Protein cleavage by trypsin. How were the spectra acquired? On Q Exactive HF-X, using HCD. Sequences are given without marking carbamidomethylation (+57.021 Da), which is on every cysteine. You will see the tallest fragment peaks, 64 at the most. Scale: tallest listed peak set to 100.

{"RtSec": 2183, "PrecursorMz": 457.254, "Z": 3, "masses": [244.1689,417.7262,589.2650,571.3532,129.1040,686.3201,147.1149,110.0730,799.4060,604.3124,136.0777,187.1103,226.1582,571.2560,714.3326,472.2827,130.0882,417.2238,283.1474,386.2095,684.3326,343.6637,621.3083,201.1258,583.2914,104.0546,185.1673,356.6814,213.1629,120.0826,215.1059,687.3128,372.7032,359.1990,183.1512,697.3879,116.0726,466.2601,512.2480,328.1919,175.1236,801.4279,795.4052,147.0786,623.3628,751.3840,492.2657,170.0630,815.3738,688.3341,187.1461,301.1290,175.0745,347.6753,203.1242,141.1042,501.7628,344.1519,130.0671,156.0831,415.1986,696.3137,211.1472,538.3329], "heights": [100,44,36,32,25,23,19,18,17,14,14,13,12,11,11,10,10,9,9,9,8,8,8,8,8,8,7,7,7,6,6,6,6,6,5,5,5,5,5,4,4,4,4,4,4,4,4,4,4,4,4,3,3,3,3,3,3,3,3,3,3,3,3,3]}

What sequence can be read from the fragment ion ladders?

Precursor m/z 457.254, charge 3+, neutral mass 1368.740 Da.

y series, C-terminal residue first, counted from water plus a proton (19.018):
y1 147.1149: +128.0971 = K
y2 244.1689: +97.0540 = P
y3 359.1990: +115.0301 = D
y4 472.2827: +113.0837 = L/I
y5 571.3532: +99.0705 = V
Intact peptide (MH+) less the final y ion: 798.39 = an unresolved gap

Stepping through the b ions from the N-terminus, beginning from a proton (1.007):
b2 175.0745: +174.0672 = tentatively S + S
b 589.2650: +414.1905 = an unresolved gap
b 686.3201: +97.0551 = P
b 799.4060: +113.0859 = L/I

That gives <174.0672><414.1905>PLVLDPK; these steps do not settle the rest. Each L may be isoleucine.

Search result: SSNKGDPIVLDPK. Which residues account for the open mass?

The gap of 174.0672 is SS, calculated 174.064.
The gap of 414.1905 is NKGD, calculated 414.186.
The peptide's calculated mass is 1368.725 Da.

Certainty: 0.99
Ion assignments: 147.1149 [y1 +K]; 244.1689 [y2 +P]; 359.1990 [y3 +D]; 472.2827 [y4 +L]; 571.3532 [y5 +V]; 175.0745 [b2 +SS]; 589.2650 [b6]; 686.3201 [b7 +P]; 343.6637 [b7++]; 799.4060 [b8 +I]; 129.1040 [y1-H2O]; 130.0882 [y1-NH3]; 226.1582 [y2-H2O]; 571.2560 [b6-H2O]; 147.0786 [a2]; 183.1512 [int. PI-CO]; 185.1673 [int. IV-CO]; 211.1472 [int. PI]; 213.1629 [int. IV]; 328.1919 [int. VLD]; 415.1986 [int. NKGD]; 538.3329 [int. PIVLD]